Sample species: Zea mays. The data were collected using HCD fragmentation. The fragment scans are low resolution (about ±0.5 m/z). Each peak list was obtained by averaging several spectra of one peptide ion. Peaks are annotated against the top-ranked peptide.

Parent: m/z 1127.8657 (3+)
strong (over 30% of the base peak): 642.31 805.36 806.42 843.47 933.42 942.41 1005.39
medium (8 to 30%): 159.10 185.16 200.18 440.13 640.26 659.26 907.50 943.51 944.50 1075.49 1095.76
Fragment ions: [(159.10, "y3^2 +AVK"), (642.31, "y6 +PEV"), (805.36, "y7 +Y"), (933.42, "y9 +GA"), (1075.49, "y11 +AA"), (843.47, "b9"), (942.41, "b10 +V"), (640.26, "b7-H2O"), (943.51, "b10 M+1")]
Top hit: AEATDVANAVLDGTDC(+57.02)VMLSGESAAGAYPEVAVK (toss-up, 60%)